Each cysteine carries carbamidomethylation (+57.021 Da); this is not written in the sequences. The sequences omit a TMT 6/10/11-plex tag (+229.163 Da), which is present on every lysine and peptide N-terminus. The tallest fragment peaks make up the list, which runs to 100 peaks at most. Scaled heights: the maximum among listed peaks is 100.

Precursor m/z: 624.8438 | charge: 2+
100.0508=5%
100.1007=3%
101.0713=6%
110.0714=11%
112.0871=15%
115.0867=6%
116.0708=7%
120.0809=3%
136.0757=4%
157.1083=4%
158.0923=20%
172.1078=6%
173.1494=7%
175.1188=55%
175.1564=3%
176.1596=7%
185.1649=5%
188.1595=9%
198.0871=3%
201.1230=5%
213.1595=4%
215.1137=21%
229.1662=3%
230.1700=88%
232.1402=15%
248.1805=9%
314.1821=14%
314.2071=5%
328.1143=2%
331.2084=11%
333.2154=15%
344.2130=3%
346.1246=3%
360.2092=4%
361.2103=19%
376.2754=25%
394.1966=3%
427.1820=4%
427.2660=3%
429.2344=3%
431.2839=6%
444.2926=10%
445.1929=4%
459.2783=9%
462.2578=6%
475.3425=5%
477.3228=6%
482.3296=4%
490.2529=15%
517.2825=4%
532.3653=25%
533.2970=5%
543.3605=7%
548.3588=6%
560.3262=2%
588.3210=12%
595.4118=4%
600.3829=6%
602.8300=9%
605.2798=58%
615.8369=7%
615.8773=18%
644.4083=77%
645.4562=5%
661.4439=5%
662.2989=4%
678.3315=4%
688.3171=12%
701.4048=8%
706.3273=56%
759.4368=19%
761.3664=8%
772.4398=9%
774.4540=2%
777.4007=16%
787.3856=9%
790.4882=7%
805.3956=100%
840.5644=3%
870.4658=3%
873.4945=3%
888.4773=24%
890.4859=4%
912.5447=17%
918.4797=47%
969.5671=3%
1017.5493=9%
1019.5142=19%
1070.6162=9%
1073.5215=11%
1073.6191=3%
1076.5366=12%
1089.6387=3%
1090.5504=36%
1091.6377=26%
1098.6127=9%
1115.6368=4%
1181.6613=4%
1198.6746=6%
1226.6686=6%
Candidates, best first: {"MEDTVIVGR": 0.99}
Mods: only the fixed ones
Formula: C50[13C]4H94N13[15N]O17S
Calculated mass: 1247.6747 Da
Bond coverage: 8 of 8
Protein match: Putative TrmH family tRNA/rRNA methyltransferase (SAV0531, Q99W72)
Observed mass: 1247.673 Da
Order not shown by the fragments: none
Annotated peaks:
b5: 805.3956
tag ion: 230.1700
y6: 644.4083
b3: 605.2798
b4: 706.3273
y1: 175.1188
b6: 918.4797
y8: 888.4773
y2-NH3: 215.1137
y1-NH3: 158.0923
y7: 759.4368
b1: 361.2103
a5: 777.4007
b2: 490.2529
y2: 232.1402
R-NH3 immonium: 112.0871
a1: 333.2154
y3-NH3: 314.1821
b4-H2O: 688.3171
y3: 331.2084
y4: 444.2926
b5-H2O: 787.3856
b7: 1017.5493
p-H2O++: 615.8369
y5: 543.3605
a2: 462.2578
internal-VI-CO: 185.1649
internal-TVI: 314.2071
internal-TV: 201.1230
a6: 890.4859
internal-VI: 213.1595
a4: 678.3315
internal-EDTV: 445.1929
y1-H2O: 157.1083
y8-H2O: 870.4658
y4-NH3: 427.2660
internal-EDT: 346.1246
internal-DTVI: 429.2344
internal-EDT-H2O: 328.1143

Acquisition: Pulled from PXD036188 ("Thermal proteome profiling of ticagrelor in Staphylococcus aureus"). Sampled organism(s): Staphylococcus aureus. Sample conditions: tmt mix: ticagrelor doses and temperatures (2D thermal proteome profiling). Proteins were proteolysed with trypsin. Spectra from Q Exactive.